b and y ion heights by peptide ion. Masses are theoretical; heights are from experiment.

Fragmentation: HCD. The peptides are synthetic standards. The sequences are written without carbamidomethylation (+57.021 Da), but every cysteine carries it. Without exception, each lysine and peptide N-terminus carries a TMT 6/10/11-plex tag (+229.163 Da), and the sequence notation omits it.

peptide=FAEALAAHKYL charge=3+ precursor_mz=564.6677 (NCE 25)
132.102 116 y1
395.245 999 y4(2+)
430.763 418 y5(2+)
466.282 256 y6(2+)
520.790 604 b8(2+)
558.342 186 y8(2+)
577.318 232 b3
648.355 511 b4
652.423 883 y3
761.440 558 b5
789.482 441 y4
832.477 511 b6
860.519 256 y5
903.514 441 b7
931.556 139 y6

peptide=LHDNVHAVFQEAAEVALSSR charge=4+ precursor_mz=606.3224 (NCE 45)
175.119 200 y1
240.660 10 b2(2+)
262.151 60 y2
298.174 20 b3(2+)
315.842 40 b6(3+)
339.521 20 b7(3+)
343.254 90 b1
349.183 190 y3
355.195 160 b4(2+)
372.543 20 b8(3+)
404.729 90 b5(2+)
462.267 250 y4
464.252 40 b10(3+)
473.259 879 b6(2+)
480.313 30 b2
508.777 999 b7(2+)
533.304 470 y5
558.312 430 b8(2+)
595.340 130 b3
631.846 110 b9(2+)
632.373 290 y6
695.875 110 b10(2+)
709.383 200 b4
760.396 90 b11(2+)
761.415 170 y7
795.915 30 b12(2+)
808.451 549 b5
832.452 110 y8
903.489 30 y9
945.510 80 b6
1016.547 60 b7
1115.616 30 b8

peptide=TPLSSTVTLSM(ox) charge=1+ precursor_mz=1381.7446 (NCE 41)
166.053 50 y1
253.085 70 y2
331.218 999 b1
541.355 320 b3
628.387 330 b4
715.419 300 b5
816.466 360 b6
915.535 150 b7
1016.583 140 b8

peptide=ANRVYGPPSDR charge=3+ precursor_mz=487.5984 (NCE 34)
175.119 779 y1
286.145 140 y5(2+)
286.179 210 b3(2+)
290.146 10 y2
301.207 50 b1
314.656 10 y6(2+)
335.714 30 b4(2+)
396.188 20 y7(2+)
415.250 20 b2
417.245 50 b5(2+)
445.756 340 b6(2+)
474.231 160 y4
494.282 100 b7(2+)
542.809 20 b8(2+)
571.283 150 y5
580.794 20 y10(2+)
586.325 120 b9(2+)
628.305 190 y6
643.838 999 b10(2+)
791.368 110 y7
890.437 50 y8

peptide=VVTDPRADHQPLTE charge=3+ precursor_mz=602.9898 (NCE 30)
148.060 20 y1
249.108 90 y2
329.239 30 b1
428.307 20 b2
459.245 180 y4
542.303 20 b8(2+)
582.294 450 y10(2+)
610.833 50 b9(2+)
644.382 999 b4
674.862 140 b10(2+)
779.931 20 b12(2+)

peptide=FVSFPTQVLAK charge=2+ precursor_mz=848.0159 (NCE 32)
376.276 390 y1
377.239 509 b1
447.313 370 y2
476.307 509 b2
493.316 30 y7(2+)
560.397 370 y3
563.339 529 b3
566.850 40 y8(2+)
610.366 10 y9(2+)
659.465 160 y4
710.407 669 b4
787.524 70 y5
807.460 20 b5
888.572 80 y6
908.508 60 b6
985.624 999 y7
1036.567 140 b7
1132.693 170 y8
1135.635 160 b8
1219.725 340 y9
1248.719 110 b9
1318.793 190 y10
1319.756 230 b10

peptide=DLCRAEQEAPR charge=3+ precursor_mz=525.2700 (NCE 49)
175.119 989 y1
272.172 270 y2
343.209 300 y3
345.197 999 b1
387.710 110 b4(2+)
423.229 70 b5(2+)
458.281 290 b2
472.251 130 y4
487.750 200 b6(2+)
551.779 140 b7(2+)
600.310 180 y5
615.306 80 y10(2+)
618.312 170 b3
729.353 100 y6
800.390 160 y7

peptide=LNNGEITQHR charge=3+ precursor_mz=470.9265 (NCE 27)
156.593 30 y2(2+)
175.119 140 y1
271.146 180 y4(2+)
312.178 150 y2
327.688 220 y5(2+)
343.254 100 b1
392.209 20 y6(2+)
420.720 40 y7(2+)
440.236 250 y3
457.297 410 b2
541.284 999 y4
571.340 140 b3
618.830 30 b9(2+)
628.362 450 b4
654.368 609 y5
757.404 729 b5
783.411 100 y6
840.432 30 y7
870.488 70 b6
971.536 20 b7
1099.594 20 b8

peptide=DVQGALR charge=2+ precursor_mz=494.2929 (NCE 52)
175.119 999 y1
288.203 70 y2
345.197 989 b1
359.240 30 y3
416.262 370 y4
444.266 539 b2
544.320 140 y5
572.324 390 b3
629.346 579 b4
643.389 270 y6
700.383 60 b5